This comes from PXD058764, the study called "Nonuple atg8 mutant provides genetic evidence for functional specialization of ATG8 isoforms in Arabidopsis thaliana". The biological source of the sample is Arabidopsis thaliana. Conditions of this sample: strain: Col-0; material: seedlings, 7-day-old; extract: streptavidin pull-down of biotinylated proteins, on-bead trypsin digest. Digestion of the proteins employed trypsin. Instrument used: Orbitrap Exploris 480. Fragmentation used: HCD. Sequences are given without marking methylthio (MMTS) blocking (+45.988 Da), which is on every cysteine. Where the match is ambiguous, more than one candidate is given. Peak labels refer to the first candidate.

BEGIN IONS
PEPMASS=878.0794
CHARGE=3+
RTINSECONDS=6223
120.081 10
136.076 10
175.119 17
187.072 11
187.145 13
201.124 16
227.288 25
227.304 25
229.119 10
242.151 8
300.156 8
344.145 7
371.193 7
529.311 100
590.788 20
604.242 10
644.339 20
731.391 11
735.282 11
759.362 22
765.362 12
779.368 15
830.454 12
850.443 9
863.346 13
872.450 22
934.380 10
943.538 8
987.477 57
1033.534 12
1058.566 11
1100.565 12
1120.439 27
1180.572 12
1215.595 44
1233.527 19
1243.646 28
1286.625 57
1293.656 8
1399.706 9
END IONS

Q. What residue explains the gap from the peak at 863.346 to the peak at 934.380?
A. The step is 71.034; alanine (A) has residue mass 71.037 and matches it.

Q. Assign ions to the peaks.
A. 175.119 (y1 +R), 529.311 (y5), 644.339 (y6 +D), 759.362 (y7 +D), 872.450 (y8 +L), 987.477 (y9 +D), 1100.565 (y10 +L), 1215.595 (y11 +N[Deamidated]), 1286.625 (y12 +A), 1399.706 (y13 +I), 604.242 (b6), 735.282 (b7 +M), 863.346 (b8 +Q), 934.380 (b9 +A), 1120.439 (b11 +GE), 1233.527 (b12 +L), 187.072 (int EG), 201.124 (int N[Deamidated]L-CO), 229.119 (int N[Deamidated]L), 300.156 (int GEL), 344.145 (int N[Deamidated]LD), 371.193 (int AGEL)

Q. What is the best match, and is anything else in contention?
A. MSEGQAMQAGELIAN[Deamidated]LDLDDPSAVR (confident, 99%)